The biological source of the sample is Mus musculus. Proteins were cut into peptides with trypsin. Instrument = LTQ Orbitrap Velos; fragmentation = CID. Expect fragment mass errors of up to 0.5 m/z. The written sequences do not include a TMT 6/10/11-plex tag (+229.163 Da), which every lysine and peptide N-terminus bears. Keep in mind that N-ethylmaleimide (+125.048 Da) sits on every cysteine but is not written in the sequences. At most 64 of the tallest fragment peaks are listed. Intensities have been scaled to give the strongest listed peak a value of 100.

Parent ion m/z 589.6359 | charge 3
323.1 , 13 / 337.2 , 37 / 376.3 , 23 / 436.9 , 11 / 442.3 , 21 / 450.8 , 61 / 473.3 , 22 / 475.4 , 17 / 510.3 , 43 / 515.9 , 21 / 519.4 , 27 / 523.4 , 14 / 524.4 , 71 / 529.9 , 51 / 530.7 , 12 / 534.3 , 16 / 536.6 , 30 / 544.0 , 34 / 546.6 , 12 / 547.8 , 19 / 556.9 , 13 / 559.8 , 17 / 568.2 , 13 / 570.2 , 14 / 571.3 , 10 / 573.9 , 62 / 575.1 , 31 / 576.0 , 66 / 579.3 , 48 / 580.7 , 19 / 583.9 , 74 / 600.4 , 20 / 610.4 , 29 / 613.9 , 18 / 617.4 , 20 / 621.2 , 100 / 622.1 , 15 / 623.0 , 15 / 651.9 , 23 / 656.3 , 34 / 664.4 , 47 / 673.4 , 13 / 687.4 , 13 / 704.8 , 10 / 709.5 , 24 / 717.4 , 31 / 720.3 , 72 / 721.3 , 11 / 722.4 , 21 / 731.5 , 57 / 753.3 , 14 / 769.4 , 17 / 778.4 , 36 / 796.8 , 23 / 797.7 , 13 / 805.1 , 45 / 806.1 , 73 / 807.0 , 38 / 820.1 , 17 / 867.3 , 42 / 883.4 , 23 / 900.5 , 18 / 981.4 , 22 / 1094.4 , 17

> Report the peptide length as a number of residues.
Residues: 12.

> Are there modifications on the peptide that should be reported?
Negative.

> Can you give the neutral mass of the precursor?
1765.886 Da, the result of (m/z minus 1.00728) times 3.

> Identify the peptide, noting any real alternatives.
* RTGELNFVSCMR [99%]

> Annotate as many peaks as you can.
  621.2 y4
  583.9 precursor-H2O+++
  720.3 y5
  524.4 b7++
  573.9 b8++
  450.8 b6++
  731.5 b10++
  867.3 y6
  337.2 b4++
  796.8 b11++
  981.4 y7
  722.4 b10-H2O++
  617.4 b9++
  547.8 y8++
  900.5 b6
  1094.4 y8
  769.4 b5-NH3
  534.3 y3
  622.1 y4 isotope
  673.4 b4
  721.3 y5 isotope

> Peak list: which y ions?
y3, y4, y5, y6, y7 and y8.

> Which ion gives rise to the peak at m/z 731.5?
m/z: 731.5 | Ion: b10++ | Description: the first 10 residues (RTGELNFVSC), charge 2+

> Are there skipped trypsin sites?
The number of missed sites is 1: after R1.

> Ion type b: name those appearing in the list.
b4, b6, b7, b8, b9, b10 and b11.